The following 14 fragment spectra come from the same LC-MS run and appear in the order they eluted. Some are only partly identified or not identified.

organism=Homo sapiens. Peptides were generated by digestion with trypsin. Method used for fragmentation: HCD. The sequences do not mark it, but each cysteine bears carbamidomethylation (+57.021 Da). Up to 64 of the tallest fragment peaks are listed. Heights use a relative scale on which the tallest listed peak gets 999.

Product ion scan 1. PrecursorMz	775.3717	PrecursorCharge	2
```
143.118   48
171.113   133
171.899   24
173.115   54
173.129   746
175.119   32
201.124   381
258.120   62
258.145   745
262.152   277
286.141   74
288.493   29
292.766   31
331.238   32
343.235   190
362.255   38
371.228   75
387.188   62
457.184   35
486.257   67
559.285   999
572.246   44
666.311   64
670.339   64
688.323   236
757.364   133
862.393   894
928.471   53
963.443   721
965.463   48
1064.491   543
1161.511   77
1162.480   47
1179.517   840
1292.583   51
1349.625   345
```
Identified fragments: internal IG-CO 143.12 | internal IG 171.11 | a2 173.13 | y1 175.12 | b2 201.12 | b3 258.15 | y2 262.15 | internal GLD 286.14 | a4 343.24 | b4 371.23 | internal GLDT 387.19 | b5 486.26 | y5 559.29 | y13-H2O²⁺ 666.31 | b7-H2O 670.34 | y6 688.32 | y8 862.39 | y9 963.44 | y10 1064.49 | y11-H2O 1161.51 | y11-NH3 1162.48 | y11 1179.52 | y13 1349.63
Leading candidate: SIGLDTTSSQ[+0.9840]PAESR - 0.99
Calculated monoisotopic mass: 1548.7267 Da
Intensity explained: 92%
Precursor neutral mass: 1548.729 Da
Order not fixed by the main ion series: S1-I2, P11-E13

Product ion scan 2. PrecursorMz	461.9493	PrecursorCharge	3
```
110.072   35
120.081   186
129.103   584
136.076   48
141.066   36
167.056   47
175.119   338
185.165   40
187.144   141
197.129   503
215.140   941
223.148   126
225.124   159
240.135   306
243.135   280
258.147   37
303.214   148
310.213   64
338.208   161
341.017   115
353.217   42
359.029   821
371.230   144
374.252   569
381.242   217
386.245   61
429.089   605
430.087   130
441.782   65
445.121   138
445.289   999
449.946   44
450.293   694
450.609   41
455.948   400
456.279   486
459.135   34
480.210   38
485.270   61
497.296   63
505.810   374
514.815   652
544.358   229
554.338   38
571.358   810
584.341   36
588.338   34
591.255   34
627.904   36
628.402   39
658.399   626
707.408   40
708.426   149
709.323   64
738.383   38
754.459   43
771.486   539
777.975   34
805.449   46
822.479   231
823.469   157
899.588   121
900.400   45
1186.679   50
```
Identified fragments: y1 175.12 | a2 215.14 | y4²⁺ 223.15 | b2-H2O 225.12 | internal EK-H2O 240.14 | b2 243.14 | internal EK 258.15 | y2 303.21 | b3-H2O 338.21 | internal IEK-H2O 353.22 | internal IEK 371.23 | y3 374.25 | y10³⁺ 381.24 | y7²⁺ 386.25 | y8-NH3²⁺ 441.78 | y4 445.29 | y8²⁺ 450.29 | precursor-H2O³⁺ 455.95 | precursor-NH3³⁺ 456.28 | internal EKIN 485.27 | y9-H2O²⁺ 505.81 | y9²⁺ 514.82 | y5 544.36 | y10²⁺ 571.36 | y11²⁺ 627.90 | y11²⁺ isotope 628.40 | y6 658.40 | b6-H2O 708.43 | y7-NH3 754.46 | y7 771.49 | b7-H2O 822.48 | y8 899.59
Leading candidate: ELIEKINVAAKR - 0.99
Calculated monoisotopic mass: 1382.8245 Da
Intensity explained: 70%
Precursor neutral mass: 1382.826 Da
Order not fixed by the main ion series: none

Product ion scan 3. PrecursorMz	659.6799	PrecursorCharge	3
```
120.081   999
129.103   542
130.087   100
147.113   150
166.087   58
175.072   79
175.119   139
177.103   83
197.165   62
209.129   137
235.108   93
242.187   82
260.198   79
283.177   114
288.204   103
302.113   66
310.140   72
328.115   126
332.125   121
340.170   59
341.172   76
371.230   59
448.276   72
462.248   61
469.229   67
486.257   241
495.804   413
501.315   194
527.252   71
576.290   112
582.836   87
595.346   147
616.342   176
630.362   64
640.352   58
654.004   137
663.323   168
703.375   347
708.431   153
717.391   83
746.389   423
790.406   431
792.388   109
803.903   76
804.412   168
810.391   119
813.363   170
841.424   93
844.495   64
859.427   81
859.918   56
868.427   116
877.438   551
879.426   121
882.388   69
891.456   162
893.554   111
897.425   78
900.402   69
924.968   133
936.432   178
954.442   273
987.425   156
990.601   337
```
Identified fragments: Imm-F 120.08 | y1-H2O 129.10 | y1-NH3 130.09 | y1 147.11 | internal SS 175.07 | internal FS 235.11 | b2 242.19 | y2 260.20 | internal PGK 283.18 | internal DPD 328.12 | b3 371.23 | y4 448.28 | b4-NH3 469.23 | b4 486.26 | y9²⁺ 495.80 | y11²⁺ 582.84 | y5 595.35 | internal PGKIFS 630.36 | y12²⁺ 640.35 | precursor-NH3³⁺ 654.00 | y6 708.43 | y14²⁺ 746.39 | y15²⁺ 803.90 | b7 813.36 | b16²⁺ 859.43 | y16-NH3²⁺ 859.92 | y16²⁺ 868.43 | b8-H2O 882.39 | y8 893.55 | b8 900.40 | y17²⁺ 924.97 | b9 987.43 | y9 990.60
Leading candidate: KLEDPDDSSPGKIFSTLK - 0.99
Calculated monoisotopic mass: 1976.0102 Da
Intensity explained: 56%
Precursor neutral mass: 1976.018 Da
Order not fixed by the main ion series: P5-D6, G11-K12, S15-T16

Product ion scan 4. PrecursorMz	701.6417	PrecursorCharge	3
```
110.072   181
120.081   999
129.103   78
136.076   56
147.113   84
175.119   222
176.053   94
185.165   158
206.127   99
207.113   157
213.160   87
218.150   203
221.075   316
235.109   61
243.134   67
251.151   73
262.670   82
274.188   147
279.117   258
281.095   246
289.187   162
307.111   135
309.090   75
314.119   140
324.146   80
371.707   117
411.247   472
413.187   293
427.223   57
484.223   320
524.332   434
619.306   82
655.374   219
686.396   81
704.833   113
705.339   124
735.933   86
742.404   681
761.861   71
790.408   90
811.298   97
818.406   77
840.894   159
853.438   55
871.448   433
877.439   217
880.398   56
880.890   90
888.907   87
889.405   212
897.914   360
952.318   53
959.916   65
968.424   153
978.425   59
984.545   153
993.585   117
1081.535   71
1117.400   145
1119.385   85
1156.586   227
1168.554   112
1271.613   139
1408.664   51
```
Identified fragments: Imm-H 110.07 | Imm-F 120.08 | y1 175.12 | y3²⁺ 206.13 | internal IE 243.13 | internal LH 251.15 | y4²⁺ 262.67 | y2 274.19 | y6²⁺ 371.71 | y3 411.25 | y7-H2O²⁺ 427.22 | y4 524.33 | y5 655.37 | y12²⁺ 704.83 | y12²⁺ isotope 705.34 | y6 742.40 | y13²⁺ 761.86 | y15²⁺ 840.89 | y7-H2O 853.44 | y7 871.45 | y16-H2O²⁺ 889.41 | y17²⁺ 978.43 | b10 1119.39 | y10 1156.59 | y11 1271.61 | y12 1408.66
Leading candidate: FCN[+0.9840]GTNHDGDIESMLHVR - 0.99
Calculated monoisotopic mass: 2101.8946 Da
Intensity explained: 52%
Precursor neutral mass: 2101.903 Da
Order not fixed by the main ion series: C2-N3, G4-T5, G9-D10

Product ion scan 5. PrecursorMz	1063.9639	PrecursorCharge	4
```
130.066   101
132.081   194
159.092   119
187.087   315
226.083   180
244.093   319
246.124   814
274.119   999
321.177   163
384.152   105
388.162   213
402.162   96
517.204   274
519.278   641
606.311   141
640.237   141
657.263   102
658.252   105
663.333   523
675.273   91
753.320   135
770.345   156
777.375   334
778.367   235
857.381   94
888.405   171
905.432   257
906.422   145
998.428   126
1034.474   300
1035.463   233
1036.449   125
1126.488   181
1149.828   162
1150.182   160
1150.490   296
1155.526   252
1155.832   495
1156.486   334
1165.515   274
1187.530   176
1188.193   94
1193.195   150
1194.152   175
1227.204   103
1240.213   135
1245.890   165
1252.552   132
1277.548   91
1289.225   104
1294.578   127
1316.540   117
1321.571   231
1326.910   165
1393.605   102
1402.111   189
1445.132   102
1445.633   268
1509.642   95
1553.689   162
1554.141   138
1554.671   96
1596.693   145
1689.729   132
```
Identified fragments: Imm-W 159.09 | internal NE-H2O 226.08 | internal NE 244.09 | a2 246.12 | b2 274.12 | y3 321.18 | b3 388.16 | internal NEGT 402.16 | b4 517.20 | y5 519.28 | y6 606.31 | b6-H2O 657.26 | b6-NH3 658.25 | y7 663.33 | b6 675.27 | b7-H2O 770.35 | y8 777.38 | b8-H2O 857.38 | y9-NH3 888.41 | y9 905.43 | y10 1034.47 | y31³⁺ 1126.49 | y11 1165.52 | y21²⁺ 1187.53 | y33³⁺ 1193.20 | y35³⁺ 1245.89 | b35³⁺ 1277.55 | y37³⁺ 1326.91 | y26²⁺ 1445.13 | y26²⁺ isotope 1445.63 | y27²⁺ 1509.64 | y29²⁺ 1596.69
Leading candidate: SWNEGTLSGQSSESGIEEELHHESGQYQMEQNGSPTSSK isolated at M+1 - 0.45; SWNEGTLSGQSSESGIEEELHHESGQYQ[+0.9840]MEQNGSPTSSK - 0.25; SWNEGTLSGQ[+0.9840]SSESGIEEELHHESGQYQMEQNGSPTSSK - 0.05; SWNEGTLSGQSSESGIEEELHHESGQ[+0.9840]YQMEQNGSPTSSK - 0.05
Precursor neutral mass: 4251.826 Da (M+1 peak)

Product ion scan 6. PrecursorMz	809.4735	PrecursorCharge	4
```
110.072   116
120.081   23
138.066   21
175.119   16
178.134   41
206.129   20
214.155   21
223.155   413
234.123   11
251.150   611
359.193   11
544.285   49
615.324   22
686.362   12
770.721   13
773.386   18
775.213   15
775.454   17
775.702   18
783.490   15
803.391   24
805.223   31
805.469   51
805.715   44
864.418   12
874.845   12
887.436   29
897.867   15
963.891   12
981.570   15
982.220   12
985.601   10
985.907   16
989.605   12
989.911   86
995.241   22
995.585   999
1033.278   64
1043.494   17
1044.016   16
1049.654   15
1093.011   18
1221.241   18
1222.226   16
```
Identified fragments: Imm-H 110.07 | y1 175.12 | a2 223.16 | b2 251.15 | y5 544.29 | y6 615.32 | y7 686.36 | y8 773.39 | y28⁴⁺ 775.21 | b20³⁺ 783.49 | precursor-NH3⁴⁺ 805.22 | precursor-NH3⁴⁺ isotope 805.47 | precursor-NH3⁴⁺ 2nd isotope 805.72 | y9 887.44 | b24³⁺ 897.87 | y27³⁺ 995.59 | y28³⁺ 1033.28
Leading candidate: HLPASYLYRVVLLRLKLSPKNSAAPSGQR - 0.90
Calculated monoisotopic mass: 3233.8513 Da
Intensity explained: 83%
Precursor neutral mass: 3233.865 Da
Order not fixed by the main ion series: P3-K20, P25-Q28

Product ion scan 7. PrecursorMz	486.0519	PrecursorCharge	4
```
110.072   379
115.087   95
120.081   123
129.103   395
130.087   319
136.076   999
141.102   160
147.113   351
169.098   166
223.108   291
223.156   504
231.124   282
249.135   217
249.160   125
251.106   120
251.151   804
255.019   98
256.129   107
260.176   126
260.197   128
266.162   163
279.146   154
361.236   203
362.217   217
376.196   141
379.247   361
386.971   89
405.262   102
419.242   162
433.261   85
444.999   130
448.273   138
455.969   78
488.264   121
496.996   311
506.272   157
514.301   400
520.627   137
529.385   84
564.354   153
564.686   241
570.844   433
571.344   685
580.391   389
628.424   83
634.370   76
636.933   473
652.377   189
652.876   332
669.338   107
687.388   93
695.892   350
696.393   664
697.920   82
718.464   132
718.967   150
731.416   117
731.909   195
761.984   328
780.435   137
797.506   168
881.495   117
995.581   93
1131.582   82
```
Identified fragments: Imm-H 110.07 | y1-H2O 129.10 | y1-NH3 130.09 | Imm-Y 136.08 | y1 147.11 | a2 223.16 | b2 251.15 | internal PAS 256.13 | y2 260.20 | b4 419.24 | internal LYR 433.26 | b5-H2O 488.26 | b5 506.27 | y4 529.39 | y14³⁺ 564.35 | y14³⁺ isotope 564.69 | y9²⁺ 580.39 | y10-NH3²⁺ 628.42 | y10²⁺ 636.93 | b6 669.34 | y11²⁺ 718.46 | y11²⁺ isotope 718.97 | y12²⁺ 761.98 | y13²⁺ 797.51
Leading candidate: HLPASYLYRVVLLRLK - 0.99
Calculated monoisotopic mass: 1940.1724 Da
Intensity explained: 46%
Precursor neutral mass: 1940.178 Da
Order not fixed by the main ion series: H1-L2, Y8-L12, L13-R14

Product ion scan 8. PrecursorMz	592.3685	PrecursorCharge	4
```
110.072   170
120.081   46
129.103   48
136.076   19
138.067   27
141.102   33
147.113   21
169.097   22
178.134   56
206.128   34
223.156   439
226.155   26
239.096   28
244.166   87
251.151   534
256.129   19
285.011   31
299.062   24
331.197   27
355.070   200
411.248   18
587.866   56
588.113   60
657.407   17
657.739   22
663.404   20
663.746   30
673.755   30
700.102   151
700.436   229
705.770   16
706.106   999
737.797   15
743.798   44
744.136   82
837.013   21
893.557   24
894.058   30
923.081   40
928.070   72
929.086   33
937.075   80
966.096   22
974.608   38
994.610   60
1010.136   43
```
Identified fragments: Imm-H 110.07 | y1-H2O 129.10 | Imm-Y 136.08 | internal PA-CO 141.10 | y1 147.11 | internal PA 169.10 | a2 223.16 | y2-H2O 226.16 | y2 244.17 | b2 251.15 | internal PAS 256.13 | y3 331.20 | precursor-H2O⁴⁺ 587.87 | precursor-NH3⁴⁺ 588.11 | y17³⁺ 673.76 | y18³⁺ 706.11 | y19³⁺ 743.80 | y19³⁺ isotope 744.14 | y16-NH3²⁺ 966.10 | y16²⁺ 974.61 | y17²⁺ 1010.14
Leading candidate: HLPASYLYRVVLLRLKLSPK - 0.90
Calculated monoisotopic mass: 2365.4362 Da
Intensity explained: 68%
Precursor neutral mass: 2365.445 Da
Order not fixed by the main ion series: S5-L17

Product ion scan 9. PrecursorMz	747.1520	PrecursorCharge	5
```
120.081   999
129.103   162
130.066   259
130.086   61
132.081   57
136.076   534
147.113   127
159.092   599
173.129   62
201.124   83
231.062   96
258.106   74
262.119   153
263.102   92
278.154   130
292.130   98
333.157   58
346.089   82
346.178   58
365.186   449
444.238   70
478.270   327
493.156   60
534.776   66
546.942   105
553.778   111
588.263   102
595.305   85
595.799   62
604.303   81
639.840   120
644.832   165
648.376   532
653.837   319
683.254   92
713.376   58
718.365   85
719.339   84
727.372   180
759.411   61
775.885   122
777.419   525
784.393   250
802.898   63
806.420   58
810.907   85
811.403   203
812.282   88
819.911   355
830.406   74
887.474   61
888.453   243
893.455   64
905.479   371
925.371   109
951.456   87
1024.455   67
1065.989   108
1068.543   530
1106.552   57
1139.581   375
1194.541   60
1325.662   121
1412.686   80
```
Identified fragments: Imm-F 120.08 | y1-H2O 129.10 | y1-NH3 130.09 | Imm-Y 136.08 | y1 147.11 | Imm-W 159.09 | internal TV-CO 173.13 | internal TV 201.12 | internal DD 231.06 | internal FN 262.12 | internal FD 263.10 | y2 278.15 | internal YQ 292.13 | internal FNA 333.16 | internal DDD 346.09 | y3 365.19 | y8-H2O²⁺ 444.24 | y4 478.27 | internal FDDD 493.16 | y9²⁺ 534.78 | b15³⁺ 546.94 | b10²⁺ 553.78 | b6 588.26 | b11²⁺ 604.30 | b12-H2O²⁺ 644.83 | y6 648.38 | b12²⁺ 653.84 | b13-H2O²⁺ 718.37 | b13²⁺ 727.37 | y7-H2O 759.41 | b14-NH3²⁺ 775.89 | y7 777.42 | b14²⁺ 784.39 | b15-H2O²⁺ 810.91 | b15-NH3²⁺ 811.40 | b15²⁺ 819.91 | b8 830.41 | y8-H2O 887.47 | y8-NH3 888.45 | b16²⁺ 893.46 | y8 905.48 | b19²⁺ 1065.99 | y9 1068.54 | b10 1106.55 | y10 1139.58 | b22-H2O²⁺ 1194.54 | y11 1325.66 | y12 1412.69
Leading candidate: KGEASDNKLYTVFNAFDDDSTSWAYQEGILSMK isolated at M+1 - 0.90
Calculated monoisotopic mass: 3729.7145 Da
Intensity explained: 87%
Precursor neutral mass: 3730.724 Da (M+1 peak)
Order not fixed by the main ion series: K1-D6, N7-K8, L9-Y10, S20-T21, G28-I29

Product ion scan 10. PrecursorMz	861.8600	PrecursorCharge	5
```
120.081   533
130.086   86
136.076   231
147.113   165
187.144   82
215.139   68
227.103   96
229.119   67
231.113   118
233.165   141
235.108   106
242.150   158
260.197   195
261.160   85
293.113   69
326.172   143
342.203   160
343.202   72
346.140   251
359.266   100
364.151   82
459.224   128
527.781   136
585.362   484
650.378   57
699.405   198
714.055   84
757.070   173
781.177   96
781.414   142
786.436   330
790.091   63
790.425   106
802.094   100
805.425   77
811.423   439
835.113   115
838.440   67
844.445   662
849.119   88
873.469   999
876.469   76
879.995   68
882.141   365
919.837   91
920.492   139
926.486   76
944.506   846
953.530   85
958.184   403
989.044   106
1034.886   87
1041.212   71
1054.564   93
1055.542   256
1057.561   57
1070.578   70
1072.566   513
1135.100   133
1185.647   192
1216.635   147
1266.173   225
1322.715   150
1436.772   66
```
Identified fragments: Imm-F 120.08 | y1-NH3 130.09 | Imm-Y 136.08 | y1 147.11 | internal TL-CO 187.14 | internal TL 215.14 | internal PE 227.10 | internal VE 229.12 | a2 233.17 | internal FS 235.11 | internal LQ 242.15 | y2 260.20 | b2 261.16 | internal YE 293.11 | internal PEV 326.17 | internal LLD 342.20 | internal AYE-H2O 346.14 | y3 359.27 | internal AYE 364.15 | y10-H2O²⁺ 527.78 | y5 585.36 | b11²⁺ 650.38 | y6 699.41 | b18³⁺ 714.06 | b19³⁺ 757.07 | y7 786.44 | b20³⁺ 811.42 | b21³⁺ 844.45 | y8 873.47 | b15²⁺ 880.00 | b22³⁺ 882.14 | b23³⁺ 919.84 | y9 944.51 | b16²⁺ 953.53 | b24³⁺ 958.18 | b17²⁺ 989.04 | y10-H2O 1054.56 | y10-NH3 1055.54 | b18²⁺ 1070.58 | y10 1072.57 | b19²⁺ 1135.10 | y11 1185.65 | b20²⁺ 1216.64 | b21²⁺ 1266.17 | b22²⁺ 1322.72 | b24²⁺ 1436.77
Leading candidate: IFSTLKRPQVETKTEFAYEYVLLDFTLQASSNPEVIK - 0.99
Calculated monoisotopic mass: 4304.2620 Da
Intensity explained: 86%
Precursor neutral mass: 4304.264 Da
Order not fixed by the main ion series: I1-F2, S3-E11, T12-E15, F25-T26, P33-E34

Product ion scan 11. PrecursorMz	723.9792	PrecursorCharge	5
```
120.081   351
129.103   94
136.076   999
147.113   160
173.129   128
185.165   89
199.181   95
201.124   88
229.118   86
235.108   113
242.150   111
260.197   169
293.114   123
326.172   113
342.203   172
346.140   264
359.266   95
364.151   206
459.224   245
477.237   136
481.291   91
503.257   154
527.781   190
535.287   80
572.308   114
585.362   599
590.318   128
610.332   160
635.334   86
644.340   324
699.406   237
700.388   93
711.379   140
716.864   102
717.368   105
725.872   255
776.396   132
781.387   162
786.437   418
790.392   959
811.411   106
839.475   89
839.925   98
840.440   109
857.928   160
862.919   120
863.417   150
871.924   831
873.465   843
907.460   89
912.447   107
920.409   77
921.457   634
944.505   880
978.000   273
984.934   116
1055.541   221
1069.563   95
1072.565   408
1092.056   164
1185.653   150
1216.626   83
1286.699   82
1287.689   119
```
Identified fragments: Imm-F 120.08 | y1-H2O 129.10 | Imm-Y 136.08 | y1 147.11 | internal VE-CO 201.12 | internal VE 229.12 | internal AY 235.11 | internal LQ 242.15 | y2 260.20 | internal YE 293.11 | internal PEV 326.17 | internal LLD 342.20 | internal AYE-H2O 346.14 | y3 359.27 | internal AYE 364.15 | internal LDFT 477.24 | b4 481.29 | y10-H2O²⁺ 527.78 | b9²⁺ 535.29 | y5 585.36 | b5 610.33 | b11-H2O²⁺ 635.33 | b11²⁺ 644.34 | y6 699.41 | b6 711.38 | b12-H2O²⁺ 716.86 | b12-H2O²⁺ isotope 717.37 | b12²⁺ 725.87 | b13-H2O²⁺ 781.39 | y7 786.44 | b13²⁺ 790.39 | b7 839.48 | b14-H2O²⁺ 862.92 | b14-NH3²⁺ 863.42 | b14²⁺ 871.92 | y8 873.47 | b15-H2O²⁺ 912.45 | b15²⁺ 921.46 | y9 944.51 | b16²⁺ 978.00 | y10-NH3 1055.54 | b9 1069.56 | y10 1072.57 | b18²⁺ 1092.06 | y11 1185.65 | b10 1216.63 | y12 1286.70
Leading candidate: RPQVETKTEFAYEYVLLDFTLQASSNPEVIK - 0.99
Calculated monoisotopic mass: 3614.8508 Da
Intensity explained: 86%
Precursor neutral mass: 3614.860 Da
Order not fixed by the main ion series: R1-V4, T8-E9, L17-D18, P27-E28

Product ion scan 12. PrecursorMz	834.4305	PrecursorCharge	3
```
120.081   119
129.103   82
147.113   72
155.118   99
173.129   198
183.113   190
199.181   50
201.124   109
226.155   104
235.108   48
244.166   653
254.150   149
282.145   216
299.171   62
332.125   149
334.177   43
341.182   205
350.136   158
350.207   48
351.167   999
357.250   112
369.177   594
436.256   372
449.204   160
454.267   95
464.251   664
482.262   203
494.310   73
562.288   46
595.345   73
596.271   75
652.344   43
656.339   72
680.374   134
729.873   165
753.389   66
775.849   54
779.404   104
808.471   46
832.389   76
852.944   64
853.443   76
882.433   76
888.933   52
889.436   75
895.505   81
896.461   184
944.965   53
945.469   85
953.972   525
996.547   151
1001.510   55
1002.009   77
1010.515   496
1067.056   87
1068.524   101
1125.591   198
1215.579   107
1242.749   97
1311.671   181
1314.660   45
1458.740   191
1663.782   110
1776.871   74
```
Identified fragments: Imm-F 120.08 | y1-H2O 129.10 | y1 147.11 | internal LS-CO 173.13 | internal LS-H2O 183.11 | internal LS 201.12 | y2-H2O 226.16 | internal SF 235.11 | y2 244.17 | a3 254.15 | b3 282.15 | internal DSF-H2O 332.13 | internal SFV 334.18 | a4 341.18 | internal DSF 350.14 | b4-H2O 351.17 | y3 357.25 | b4 369.18 | internal DSFV 449.20 | a5 454.27 | b5-H2O 464.25 | b5 482.26 | y4 494.31 | b6 595.35 | y11²⁺ 656.34 | y6 680.37 | y12²⁺ 729.87 | y13²⁺ 779.40 | y7 808.47 | y14²⁺ 852.94 | y14²⁺ isotope 853.44 | y8 895.51 | y15²⁺ 896.46 | y16-H2O²⁺ 944.97 | y16-H2O²⁺ isotope 945.47 | y16²⁺ 953.97 | y9 996.55 | y17-H2O²⁺ 1001.51 | y17-NH3²⁺ 1002.01 | y17²⁺ 1010.52 | y18²⁺ 1067.06 | y10 1125.59 | y11 1311.67 | y12 1458.74
Leading candidate: [-17.0265]-QGLSLIDSFVFWETSKGEHLPK - 0.99
Calculated monoisotopic mass: 2500.2638 Da
Intensity explained: 83%
Precursor neutral mass: 2500.270 Da
Order not fixed by the main ion series: Q1-L3, G17-E18

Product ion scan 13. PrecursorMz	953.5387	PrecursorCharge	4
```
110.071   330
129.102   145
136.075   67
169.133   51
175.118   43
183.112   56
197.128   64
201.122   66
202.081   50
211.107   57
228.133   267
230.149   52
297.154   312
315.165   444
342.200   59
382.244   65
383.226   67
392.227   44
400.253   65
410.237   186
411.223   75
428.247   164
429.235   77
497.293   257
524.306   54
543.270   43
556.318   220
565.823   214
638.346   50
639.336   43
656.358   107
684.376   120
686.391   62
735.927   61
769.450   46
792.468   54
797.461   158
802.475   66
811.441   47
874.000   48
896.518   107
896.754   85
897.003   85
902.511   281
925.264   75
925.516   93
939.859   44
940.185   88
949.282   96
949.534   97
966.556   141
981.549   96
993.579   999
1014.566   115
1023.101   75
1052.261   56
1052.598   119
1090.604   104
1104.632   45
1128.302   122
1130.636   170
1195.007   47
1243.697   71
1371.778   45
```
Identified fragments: Imm-H 110.07 | Imm-Y 136.08 | internal PV-CO 169.13 | y1 175.12 | internal SI-H2O 183.11 | internal PV 197.13 | internal SI 201.12 | internal NS 202.08 | b2-NH3 211.11 | b2 228.13 | internal TK 230.15 | b3-H2O 297.15 | b3 315.17 | internal ILD 342.20 | a4 400.25 | b4-H2O 410.24 | b4-NH3 411.22 | b4 428.25 | internal SILD 429.24 | y9²⁺ 497.29 | b5-NH3 524.31 | y5 556.32 | y10²⁺ 565.82 | b6-H2O 638.35 | b6-NH3 639.34 | b6 656.36 | y6 684.38 | y13²⁺ 686.39 | y14²⁺ 735.93 | y15²⁺ 792.47 | y7 797.46 | y16²⁺ 874.00 | y32⁴⁺ 896.75 | y32⁴⁺ isotope 897.00 | y17²⁺ 902.51 | y33⁴⁺ 925.26 | y33⁴⁺ isotope 925.52 | b25³⁺ 940.19 | precursor-NH3⁴⁺ 949.28 | precursor-NH3⁴⁺ isotope 949.53 | y18²⁺ 966.56 | y9 993.58 | y19²⁺ 1023.10 | y20²⁺ 1104.63 | y10 1130.64 | y13 1371.78
Leading candidate: INSILDIVTKVEN[+0.9840]YYLKGYIVGAIHPVIQPVGQR - 0.55; INSILDIVTKVENYYLKGYIVGAIHPVIQPVGQR isolated at M+1 - 0.45
Precursor neutral mass: 3810.126 Da

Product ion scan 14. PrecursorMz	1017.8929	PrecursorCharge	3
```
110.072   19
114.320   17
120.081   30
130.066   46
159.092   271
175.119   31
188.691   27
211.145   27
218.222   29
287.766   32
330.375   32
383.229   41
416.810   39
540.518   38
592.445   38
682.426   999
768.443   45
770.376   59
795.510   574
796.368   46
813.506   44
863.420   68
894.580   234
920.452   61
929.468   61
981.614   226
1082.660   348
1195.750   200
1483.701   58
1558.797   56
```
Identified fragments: Imm-H 110.07 | Imm-F 120.08 | Imm-W 159.09 | y1 175.12 | internal PL 211.15 | y6 682.43 | b14-H2O²⁺ 770.38 | y7 795.51 | b15-H2O²⁺ 863.42 | y8 894.58 | y9 981.61 | y10 1082.66 | y11 1195.75
Leading candidate: [+42.0106]-TDYGPLLHTLAEFGWLLTSVLPTPVLR - 0.90
Calculated monoisotopic mass: 3050.6481 Da
Intensity explained: 81%
Precursor neutral mass: 3050.657 Da
Order not fixed by the main ion series: T1-L16, P22-L26